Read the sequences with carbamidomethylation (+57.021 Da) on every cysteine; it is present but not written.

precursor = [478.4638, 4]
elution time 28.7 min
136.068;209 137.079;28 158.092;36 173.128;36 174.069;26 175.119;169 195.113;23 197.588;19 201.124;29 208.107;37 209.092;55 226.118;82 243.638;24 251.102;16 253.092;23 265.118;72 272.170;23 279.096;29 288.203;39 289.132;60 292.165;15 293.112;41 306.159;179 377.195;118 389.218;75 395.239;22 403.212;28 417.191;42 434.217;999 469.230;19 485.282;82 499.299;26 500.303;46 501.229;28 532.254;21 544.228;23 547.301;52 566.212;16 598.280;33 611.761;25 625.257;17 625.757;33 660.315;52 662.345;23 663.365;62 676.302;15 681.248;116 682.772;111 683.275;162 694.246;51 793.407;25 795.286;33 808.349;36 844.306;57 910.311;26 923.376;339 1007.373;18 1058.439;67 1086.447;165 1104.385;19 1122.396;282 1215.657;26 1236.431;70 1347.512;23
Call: KNPDSEHDYYDIGAMR
Reliability: 99%
Elemental formula: C81H119N23O29S | Matched intensity: 59% | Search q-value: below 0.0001 | Protein: Amine oxidase domain-containing protein (SMACR_03182, A0A8S9A187) | Organism: Sordaria macrospora | Measured neutral mass: 1909.826 Da
Marked peaks: 158.092 (y1-17) | 175.119 (y1) | 226.118 (b2-17) | 251.102 (internal DY-28) | 253.092 (internal HD) | 279.096 (internal DY) | 289.132 (y2-17) | 306.159 (y2) | 377.195 (y3) | 417.191 (y4-17) | 434.217 (y4) | 547.301 (y5) | 611.761 (y10-18^2) | 625.257 (b10^2) | 681.248 (internal PDSEHD) | 682.772 (b11^2) | 683.275 (b11^2+i) | 808.349 (b7) | 923.376 (b8) | 1086.447 (b9) | 1347.512 (b11-17)

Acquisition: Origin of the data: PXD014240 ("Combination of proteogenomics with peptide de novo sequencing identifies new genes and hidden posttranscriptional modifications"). Organism of origin: Sordaria macrospora. Experimental condition: strain: R19027 (wild type); genotype: wild type; genome: PRJNA391581; material: mycelium; time: 7 days; medium: BMM liquid medium; method: trypsin digestion, pH 8. Proteolysis: trypsin.